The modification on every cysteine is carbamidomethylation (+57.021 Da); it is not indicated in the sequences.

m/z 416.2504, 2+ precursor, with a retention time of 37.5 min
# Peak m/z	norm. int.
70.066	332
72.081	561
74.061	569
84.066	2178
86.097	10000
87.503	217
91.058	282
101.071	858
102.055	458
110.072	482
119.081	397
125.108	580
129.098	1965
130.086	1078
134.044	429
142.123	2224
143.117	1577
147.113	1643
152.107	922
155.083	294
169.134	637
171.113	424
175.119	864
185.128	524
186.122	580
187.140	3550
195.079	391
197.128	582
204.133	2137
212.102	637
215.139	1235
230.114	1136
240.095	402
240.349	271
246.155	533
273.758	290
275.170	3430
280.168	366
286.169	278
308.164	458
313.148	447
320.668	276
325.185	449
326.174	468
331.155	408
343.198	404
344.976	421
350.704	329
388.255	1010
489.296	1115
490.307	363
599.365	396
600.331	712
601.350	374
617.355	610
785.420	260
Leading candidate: LTQTIAGK
Match confidence: very strong
Chemical formula: C36H66N10O12
Monoisotopic mass: 830.4862 Da
Bond coverage: 6 of 7
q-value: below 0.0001
Fragment matches: 147.113 -> y1+ +K; 204.133 -> y2+ +G; 275.170 -> y3+ +A; 388.255 -> y4+ +I; 489.296 -> y5+ +T; 617.355 -> y6+ +Q; 215.139 -> b2+ +LT; 343.198 -> b3+ +Q; 130.086 -> y1-NH3+; 186.122 -> y2-H2O+; 600.331 -> y6-NH3+; 350.704 -> y7-H2O++; 197.128 -> b2-H2O+; 325.185 -> b3-H2O+; 326.174 -> b3-NH3+; 185.128 -> IA internal; 212.102 -> TQ-H2O internal; 230.114 -> TQ internal; 74.061 -> T immonium; 86.097 -> L/I immonium; 101.071 -> Q immonium

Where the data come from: The study covers Streptococcus pneumoniae TIGR4 and Streptococcus pneumoniae D39. Digestion of the proteins employed trypsin. The experiment used Q Exactive HF as its mass spectrometer.